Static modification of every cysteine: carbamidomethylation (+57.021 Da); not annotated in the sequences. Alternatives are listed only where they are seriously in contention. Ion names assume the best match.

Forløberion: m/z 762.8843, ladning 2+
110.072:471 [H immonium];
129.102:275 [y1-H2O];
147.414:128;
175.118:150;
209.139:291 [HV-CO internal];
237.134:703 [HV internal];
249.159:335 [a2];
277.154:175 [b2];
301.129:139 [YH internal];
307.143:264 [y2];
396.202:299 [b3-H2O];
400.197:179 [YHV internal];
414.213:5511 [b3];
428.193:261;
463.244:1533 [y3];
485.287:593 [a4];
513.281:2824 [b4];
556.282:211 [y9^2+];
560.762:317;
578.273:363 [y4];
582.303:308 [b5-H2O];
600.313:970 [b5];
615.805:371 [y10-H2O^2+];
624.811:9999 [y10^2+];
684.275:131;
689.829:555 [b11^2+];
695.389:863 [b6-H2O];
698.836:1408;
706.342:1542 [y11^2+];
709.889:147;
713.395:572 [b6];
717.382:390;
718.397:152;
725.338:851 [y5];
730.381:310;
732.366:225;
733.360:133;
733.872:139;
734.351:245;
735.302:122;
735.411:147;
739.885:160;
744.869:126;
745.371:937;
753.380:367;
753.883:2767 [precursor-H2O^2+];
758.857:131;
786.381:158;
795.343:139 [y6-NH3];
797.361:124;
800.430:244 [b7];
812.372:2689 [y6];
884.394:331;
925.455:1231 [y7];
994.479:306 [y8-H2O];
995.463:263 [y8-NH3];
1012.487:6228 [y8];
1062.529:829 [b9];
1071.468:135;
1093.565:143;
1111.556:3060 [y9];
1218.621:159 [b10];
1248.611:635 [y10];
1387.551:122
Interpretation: LYHVSISFDRCK, very strong, 99%
Elemental formula: C68H105N19O19S
Mass error: -0.9 ppm
Explained intensity: 87%
Precursor neutral mass: 1523.754 Da

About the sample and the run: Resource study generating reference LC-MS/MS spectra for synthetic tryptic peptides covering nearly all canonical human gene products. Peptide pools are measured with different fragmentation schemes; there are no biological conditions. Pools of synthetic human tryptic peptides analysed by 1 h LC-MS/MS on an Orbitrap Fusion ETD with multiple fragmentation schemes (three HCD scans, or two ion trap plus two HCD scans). Conditions of this sample: run type: standard. The experiment used HCD for fragmentation. These are synthetic peptides, not a digest.